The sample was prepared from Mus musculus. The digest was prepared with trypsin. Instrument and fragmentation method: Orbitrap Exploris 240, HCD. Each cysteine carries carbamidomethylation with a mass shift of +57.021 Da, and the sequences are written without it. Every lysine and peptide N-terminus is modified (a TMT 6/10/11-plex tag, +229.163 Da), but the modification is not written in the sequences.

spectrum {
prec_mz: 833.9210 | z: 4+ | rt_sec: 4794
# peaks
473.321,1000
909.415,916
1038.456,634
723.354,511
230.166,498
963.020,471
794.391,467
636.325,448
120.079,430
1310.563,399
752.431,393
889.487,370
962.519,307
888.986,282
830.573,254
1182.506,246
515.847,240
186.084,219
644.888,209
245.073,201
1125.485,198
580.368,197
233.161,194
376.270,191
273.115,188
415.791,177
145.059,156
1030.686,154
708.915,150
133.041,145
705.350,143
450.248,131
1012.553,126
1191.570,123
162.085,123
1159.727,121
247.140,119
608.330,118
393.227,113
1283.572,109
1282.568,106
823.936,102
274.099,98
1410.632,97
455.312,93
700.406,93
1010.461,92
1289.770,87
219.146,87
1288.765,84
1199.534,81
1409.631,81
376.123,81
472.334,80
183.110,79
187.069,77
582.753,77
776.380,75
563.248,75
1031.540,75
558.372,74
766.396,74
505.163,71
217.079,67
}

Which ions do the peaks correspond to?
| m/z | ion |
|---|---|
| 376.270 | y1 |
| 473.321 | y2 |
| 830.573 | y3 |
| 415.791 | y3++ |
| 472.334 | y4++ |
| 1030.686 | y5 |
| 515.847 | y5++ |
| 1159.727 | y6 |
| 580.368 | y6++ |
| 1288.765 | y7 |
| 644.888 | y7++ |
| 708.915 | y8++ |
| 752.431 | y9++ |
| 888.986 | y11++ |
| 962.519 | y12++ |
| 393.227 | b1 |
| 450.248 | b2 |
| 636.325 | b3 |
| 723.354 | b4 |
| 794.391 | b5 |
| 909.415 | b6 |
| 1038.456 | b7 |
| 1125.485 | b8 |
| 1182.506 | b9 |
| 1310.563 | b10 |
| 1409.631 | b11 |
| 455.312 | y2-H2O |
| 700.406 | y8-NH3++ |
| 823.936 | y10-NH3++ |
| 705.350 | b4-H2O |
| 776.380 | b5-H2O |
| 608.330 | a3 |
| 766.396 | a5 |
| 1010.461 | a7 |
| 1282.568 | a10 |
| 145.059 | internal SG |
| 186.084 | internal GQ |
| 187.069 | internal AD |
| 217.079 | internal ES |
| 219.146 | internal VF-CO |
| 245.073 | internal DE |
| 247.140 | internal VF |
| 273.115 | internal SGQ |
| 274.099 | internal SAD |
| 376.123 | internal CSQ |
| 505.163 | internal CSQE |
| 558.372 | internal SIK |
| 120.079 | immonium F |
| 133.041 | immonium C(cam) |
| 230.166 | tag ion |
| 889.487 | y11++ M+1 |
| 963.020 | y12++ M+1 |
| 1283.572 | a10 M+1 |
| 1289.770 | y7 M+1 |
| 1410.632 | b11 M+1 |

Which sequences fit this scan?
YGWSADESGQVFICSQEESIKPK, confident, 99%

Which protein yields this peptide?
Eukaryotic translation initiation factor 3 subunit K (Eif3k, Q9DBZ5), residues 177 to 199.

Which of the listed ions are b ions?
b1, b2, b3, b4, b5, b6, b7, b8, b9, b10 and b11.

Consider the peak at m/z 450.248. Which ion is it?
m/z 450.248 is assigned as b2, that is, the first 2 residues (YG), charge 1+.